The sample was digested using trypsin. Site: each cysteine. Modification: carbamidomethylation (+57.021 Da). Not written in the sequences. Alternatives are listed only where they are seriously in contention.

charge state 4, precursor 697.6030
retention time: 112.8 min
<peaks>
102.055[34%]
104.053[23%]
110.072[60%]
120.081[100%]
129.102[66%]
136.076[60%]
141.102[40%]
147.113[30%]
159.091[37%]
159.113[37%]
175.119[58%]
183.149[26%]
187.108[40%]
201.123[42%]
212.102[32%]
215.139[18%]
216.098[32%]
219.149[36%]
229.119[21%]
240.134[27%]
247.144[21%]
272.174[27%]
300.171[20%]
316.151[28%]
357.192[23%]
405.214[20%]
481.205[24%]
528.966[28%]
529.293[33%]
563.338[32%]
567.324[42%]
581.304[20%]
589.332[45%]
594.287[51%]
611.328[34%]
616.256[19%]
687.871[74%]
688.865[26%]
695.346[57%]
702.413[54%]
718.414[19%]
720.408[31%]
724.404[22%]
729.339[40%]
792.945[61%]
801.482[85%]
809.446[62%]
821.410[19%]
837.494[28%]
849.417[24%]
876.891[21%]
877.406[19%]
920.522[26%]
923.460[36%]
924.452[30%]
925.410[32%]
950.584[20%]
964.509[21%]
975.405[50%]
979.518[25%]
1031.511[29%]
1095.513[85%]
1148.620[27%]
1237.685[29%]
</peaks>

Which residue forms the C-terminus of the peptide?
R, arginine.

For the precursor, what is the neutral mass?
The neutral mass is 2786.383 Da, from (m/z − 1.00728) × 4.

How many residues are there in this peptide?
Residues: 23.

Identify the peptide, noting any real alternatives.
DDEKQLMDVEPIHSDILLETYKR [0.99]

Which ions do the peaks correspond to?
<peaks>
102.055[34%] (immonium E)
104.053[23%] (immonium M)
110.072[60%] (immonium H)
120.081[100%] (?)
129.102[66%] (?)
136.076[60%] (immonium Y)
141.102[40%] (?)
147.113[30%] (?)
159.091[37%] (?)
159.113[37%] (?)
175.119[58%] (y1)
183.149[26%] (?)
187.108[40%] (?)
201.123[42%] (?)
212.102[32%] (?)
215.139[18%] (?)
216.098[32%] (?)
219.149[36%] (?)
229.119[21%] (?)
240.134[27%] (?)
247.144[21%] (?)
272.174[27%] (?)
300.171[20%] (?)
316.151[28%] (int. SDI)
357.192[23%] (?)
405.214[20%] (?)
481.205[24%] (?)
528.966[28%] (y13^3)
529.293[33%] (?)
563.338[32%] (?)
567.324[42%] (y4)
581.304[20%] (?)
589.332[45%] (?)
594.287[51%] (?)
611.328[34%] (?)
616.256[19%] (b5)
687.871[74%] (y11^2)
688.865[26%] (?)
695.346[57%] (?)
702.413[54%] (?)
718.414[19%] (?)
720.408[31%] (?)
724.404[22%] (?)
729.339[40%] (b6)
792.945[61%] (y13^2)
801.482[85%] (?)
809.446[62%] (y6)
821.410[19%] (?)
837.494[28%] (?)
849.417[24%] (?)
876.891[21%] (b15^2)
877.406[19%] (?)
920.522[26%] (?)
923.460[36%] (?)
924.452[30%] (?)
925.410[32%] (?)
950.584[20%] (?)
964.509[21%] (y16^2)
975.405[50%] (b8)
979.518[25%] (?)
1031.511[29%] (?)
1095.513[85%] (?)
1148.620[27%] (?)
1237.685[29%] (y10)
</peaks>

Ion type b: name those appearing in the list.
b5, b6, b8 and b15.